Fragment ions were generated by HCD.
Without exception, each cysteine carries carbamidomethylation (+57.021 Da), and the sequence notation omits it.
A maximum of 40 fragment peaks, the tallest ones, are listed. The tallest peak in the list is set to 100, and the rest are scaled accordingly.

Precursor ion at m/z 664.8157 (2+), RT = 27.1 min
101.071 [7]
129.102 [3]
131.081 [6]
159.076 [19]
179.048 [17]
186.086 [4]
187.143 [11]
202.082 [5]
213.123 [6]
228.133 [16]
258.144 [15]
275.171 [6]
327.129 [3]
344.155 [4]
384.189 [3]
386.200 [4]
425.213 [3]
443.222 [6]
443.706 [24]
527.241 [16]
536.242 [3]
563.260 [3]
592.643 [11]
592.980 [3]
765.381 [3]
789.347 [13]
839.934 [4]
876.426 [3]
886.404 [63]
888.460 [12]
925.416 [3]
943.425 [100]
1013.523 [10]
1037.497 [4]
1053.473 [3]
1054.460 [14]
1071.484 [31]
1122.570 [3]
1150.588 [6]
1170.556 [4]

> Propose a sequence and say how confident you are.
SAVQGPPERDLC, probability 0.99

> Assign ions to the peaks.
179.048 y1, 563.260 y4, 789.347 y6, 886.404 y7, 443.706 y7²⁺, 943.425 y8, 1071.484 y9, 536.242 y9²⁺, 1170.556 y10, 159.076 b2, 258.144 b3, 386.200 b4, 443.222 b5, 1037.497 b10, 1150.588 b11, 925.416 y8-H2O, 1053.473 y9-H2O, 1054.460 y9-NH3, 527.241 y9-H2O²⁺, 425.213 b5-H2O, 131.081 a2, 186.086 int. QG, 228.133 int. VQ, 101.071 Imm-Q